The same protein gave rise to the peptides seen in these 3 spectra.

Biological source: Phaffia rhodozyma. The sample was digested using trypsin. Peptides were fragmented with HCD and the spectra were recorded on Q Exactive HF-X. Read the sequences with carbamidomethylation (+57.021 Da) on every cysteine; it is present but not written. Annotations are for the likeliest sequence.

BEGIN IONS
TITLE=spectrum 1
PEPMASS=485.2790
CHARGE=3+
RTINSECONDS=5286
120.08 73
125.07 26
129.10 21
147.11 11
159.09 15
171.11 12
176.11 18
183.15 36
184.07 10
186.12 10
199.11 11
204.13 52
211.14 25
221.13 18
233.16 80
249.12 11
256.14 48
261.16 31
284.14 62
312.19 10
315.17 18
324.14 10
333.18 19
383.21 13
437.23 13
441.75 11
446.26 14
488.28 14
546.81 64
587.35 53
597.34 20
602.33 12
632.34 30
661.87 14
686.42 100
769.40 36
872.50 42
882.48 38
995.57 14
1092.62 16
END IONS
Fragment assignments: 147.11 is y1, 204.13 is y2, 333.18 is y3, 446.26 is y4, 632.34 is y5, 769.40 is y6, 882.48 is y7, 441.75 is y7^2, 995.57 is y8, 1092.62 is y9, 546.81 is y9^2, 597.34 is y10^2, 261.16 is b2, 129.10 is y1-H2O, 186.12 is y2-H2O, 315.17 is y3-H2O, 661.87 is y11-H2O^2, 233.16 is a2, 171.11 is int(TP-CO), 183.15 is int(PI-CO), 199.11 is int(TP), 211.14 is int(PI), 221.13 is int(FT-CO), 249.12 is int(FT), 312.19 is int(TPI), 324.14 is int(HW), 437.23 is int(LHW), 120.08 is imm(F), 159.09 is imm(W)
Possible identities:
- IFTPILHWIEGK [very high, 99%]

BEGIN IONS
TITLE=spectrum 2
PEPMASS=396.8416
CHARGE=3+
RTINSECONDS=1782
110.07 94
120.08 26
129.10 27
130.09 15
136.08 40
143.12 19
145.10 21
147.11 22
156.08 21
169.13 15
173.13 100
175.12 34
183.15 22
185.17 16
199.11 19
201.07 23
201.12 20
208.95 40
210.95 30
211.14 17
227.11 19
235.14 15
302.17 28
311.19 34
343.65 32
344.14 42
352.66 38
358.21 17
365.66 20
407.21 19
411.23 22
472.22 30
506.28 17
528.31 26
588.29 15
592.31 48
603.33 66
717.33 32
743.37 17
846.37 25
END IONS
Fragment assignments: 175.12 is y1, 588.29 is y4, 717.33 is y5, 846.37 is y6, 472.22 is y7^2, 110.07 is imm(H), 120.08 is imm(F)
Possible identities:
- MNPEEFHER [very high, 99%]

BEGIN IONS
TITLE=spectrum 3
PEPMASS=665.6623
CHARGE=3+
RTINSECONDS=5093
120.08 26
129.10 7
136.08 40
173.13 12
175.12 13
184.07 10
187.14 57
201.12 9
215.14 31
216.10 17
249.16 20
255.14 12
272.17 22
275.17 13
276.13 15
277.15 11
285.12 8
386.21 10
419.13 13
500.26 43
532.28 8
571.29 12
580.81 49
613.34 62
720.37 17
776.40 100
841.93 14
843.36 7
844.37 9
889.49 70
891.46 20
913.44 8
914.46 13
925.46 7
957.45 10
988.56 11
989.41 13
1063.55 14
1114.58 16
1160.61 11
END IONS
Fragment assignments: 175.12 is y1, 272.17 is y2, 386.21 is y3, 500.26 is y4, 613.34 is y5, 776.40 is y6, 889.49 is y7, 988.56 is y8, 419.13 is b4, 255.14 is y2-NH3, 989.41 is b10-H2O, 173.13 is int(TV-CO), 201.12 is int(TV), 249.16 is int(LY-CO), 277.15 is int(LY), 120.08 is imm(F), 136.08 is imm(Y)
Possible identities:
- GSNCPTFAATVLYINNPR [very high, 99%]

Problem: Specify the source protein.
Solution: Glucose-6-phosphate 1-dehydrogenase (A0A0F7SRZ7).

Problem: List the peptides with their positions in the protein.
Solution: MNPEEFHER (1-9), GSNCPTFAATVLYINNPR (261-278), IFTPILHWIEGK (393-404).

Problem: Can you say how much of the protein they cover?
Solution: In residues: 39 of 439, or 9%.